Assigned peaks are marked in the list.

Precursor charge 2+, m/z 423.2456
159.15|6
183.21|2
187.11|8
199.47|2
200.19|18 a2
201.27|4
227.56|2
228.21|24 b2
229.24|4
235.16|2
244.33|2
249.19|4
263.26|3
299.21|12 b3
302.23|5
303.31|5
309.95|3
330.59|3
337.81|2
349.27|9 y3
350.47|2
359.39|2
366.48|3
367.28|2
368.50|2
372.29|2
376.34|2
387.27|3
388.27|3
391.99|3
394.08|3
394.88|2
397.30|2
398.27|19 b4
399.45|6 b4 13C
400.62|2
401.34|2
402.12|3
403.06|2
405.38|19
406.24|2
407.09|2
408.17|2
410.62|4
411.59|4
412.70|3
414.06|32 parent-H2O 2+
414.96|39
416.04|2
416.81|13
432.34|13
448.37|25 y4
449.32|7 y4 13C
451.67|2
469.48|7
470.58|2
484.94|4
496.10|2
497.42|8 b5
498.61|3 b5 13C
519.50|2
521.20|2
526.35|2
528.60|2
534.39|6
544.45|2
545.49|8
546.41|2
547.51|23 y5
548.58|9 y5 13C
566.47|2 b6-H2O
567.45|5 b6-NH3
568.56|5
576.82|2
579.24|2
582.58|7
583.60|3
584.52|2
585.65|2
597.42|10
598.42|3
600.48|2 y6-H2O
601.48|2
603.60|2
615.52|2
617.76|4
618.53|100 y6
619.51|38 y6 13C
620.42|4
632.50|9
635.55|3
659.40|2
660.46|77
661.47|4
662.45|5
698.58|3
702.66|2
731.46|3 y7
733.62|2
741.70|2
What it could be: {"NIAVVSSR": 0.98}
Mods: none
Precursor mass error: -0.0 ppm
Matched intensity: 46%
Backbone bonds with an ion: 5 of 7
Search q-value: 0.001
Source protein: Glyceraldehyde-3-phosphate dehydrogenase (SELMODRAFT_271457, D8SCB0)
Protein's organism: Selaginella moellendorffii
Neutral mass: 844.477 Da
Order taken from the database: S6-R8

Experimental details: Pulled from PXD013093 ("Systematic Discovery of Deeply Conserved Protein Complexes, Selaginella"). Organism of origin: Selaginella moellendorffii. The sample: run type: fraction series; material: green tissue; extract: native protein extract, size exclusion chromatography; fraction: SEC fraction 12. The proteins had been digested by trypsin. The instrument used was Orbitrap Fusion Lumos. Fragment tolerance: 0.5 m/z.